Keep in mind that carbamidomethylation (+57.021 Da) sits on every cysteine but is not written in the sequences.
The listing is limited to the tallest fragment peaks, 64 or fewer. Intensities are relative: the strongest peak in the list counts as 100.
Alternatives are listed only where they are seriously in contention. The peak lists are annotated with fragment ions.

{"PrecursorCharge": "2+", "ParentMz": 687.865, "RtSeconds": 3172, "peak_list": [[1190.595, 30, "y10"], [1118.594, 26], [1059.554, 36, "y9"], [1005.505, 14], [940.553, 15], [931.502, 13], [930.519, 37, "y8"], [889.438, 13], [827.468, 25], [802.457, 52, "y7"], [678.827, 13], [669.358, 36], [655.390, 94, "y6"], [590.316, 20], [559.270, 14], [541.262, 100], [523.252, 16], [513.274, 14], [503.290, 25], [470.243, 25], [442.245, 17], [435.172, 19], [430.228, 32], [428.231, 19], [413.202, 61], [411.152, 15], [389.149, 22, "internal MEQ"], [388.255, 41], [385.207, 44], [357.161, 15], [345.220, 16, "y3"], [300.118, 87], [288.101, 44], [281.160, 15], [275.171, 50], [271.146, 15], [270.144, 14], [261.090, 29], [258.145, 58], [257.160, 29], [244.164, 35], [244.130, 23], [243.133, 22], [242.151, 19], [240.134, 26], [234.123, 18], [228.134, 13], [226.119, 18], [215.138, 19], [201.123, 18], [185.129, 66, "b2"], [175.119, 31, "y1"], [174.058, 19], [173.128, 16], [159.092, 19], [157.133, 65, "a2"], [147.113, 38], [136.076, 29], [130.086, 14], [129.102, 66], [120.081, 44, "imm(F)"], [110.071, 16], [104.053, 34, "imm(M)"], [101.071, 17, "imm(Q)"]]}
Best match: AIMEQFPNVGLR
Assignment confidence: confident
Modifications: none
Calculated monoisotopic mass: 1373.7126 Da
Intensity explained: 28%
Cleavages seen: 7 of 11
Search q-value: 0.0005
Protein match: Phosphatidylinositol 4-kinase type 2 (PSYICH_LOCUS6068, A0A9P0G9R6)
Organism: Psylliodes chrysocephalus
Measured neutral mass: 1373.715 Da

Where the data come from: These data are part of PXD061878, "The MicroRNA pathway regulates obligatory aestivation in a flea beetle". Sample source (organism): Psylliodes chrysocephalus. Conditions of this sample: material: whole body, adult females (pool of 4). Digestion: trypsin. The spectra come from Q Exactive, and fragmentation was by HCD.